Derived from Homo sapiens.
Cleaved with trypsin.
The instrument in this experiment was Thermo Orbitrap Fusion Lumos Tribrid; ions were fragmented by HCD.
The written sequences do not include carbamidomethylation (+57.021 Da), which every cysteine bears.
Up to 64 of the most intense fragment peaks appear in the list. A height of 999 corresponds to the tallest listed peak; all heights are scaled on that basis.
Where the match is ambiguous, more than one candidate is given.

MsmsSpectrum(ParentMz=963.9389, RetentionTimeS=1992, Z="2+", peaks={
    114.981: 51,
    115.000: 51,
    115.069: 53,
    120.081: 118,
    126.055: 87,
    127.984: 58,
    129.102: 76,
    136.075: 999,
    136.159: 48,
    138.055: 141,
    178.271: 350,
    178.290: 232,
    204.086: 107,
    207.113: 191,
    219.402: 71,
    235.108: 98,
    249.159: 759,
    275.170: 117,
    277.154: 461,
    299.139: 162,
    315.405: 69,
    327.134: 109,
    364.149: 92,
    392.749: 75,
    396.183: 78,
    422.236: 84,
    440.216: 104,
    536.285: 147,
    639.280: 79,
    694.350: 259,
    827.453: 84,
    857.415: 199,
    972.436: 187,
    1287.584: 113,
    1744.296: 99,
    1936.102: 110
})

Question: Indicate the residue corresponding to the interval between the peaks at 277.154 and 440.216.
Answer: The spacing of 163.062 matches tyrosine (Y), whose residue mass is 163.063.

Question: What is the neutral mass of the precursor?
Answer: The m/z less the proton mass (1.00728), all multiplied by 2, is 1925.863 Da.

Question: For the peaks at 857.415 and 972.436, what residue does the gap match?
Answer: The peaks are 115.021 apart, matching aspartate (D) with residue mass 115.027.

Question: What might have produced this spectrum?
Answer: {"LYYAESDLDYGTNFQK": "99%"}

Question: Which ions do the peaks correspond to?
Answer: 120.081 [imm(F)]; 129.102 [y1-H2O]; 136.075 [imm(Y)]; 207.113 [int(YA-CO)]; 235.108 [int(YA)]; 249.159 [a2]; 275.170 [y2]; 277.154 [b2]; 299.139 [int(YY-CO)]; 327.134 [int(YY)]; 364.149 [int(YAE)]; 422.236 [y3]; 440.216 [b3]; 536.285 [y4]; 694.350 [y6]; 857.415 [y7]; 972.436 [y8]; 1287.584 [y11]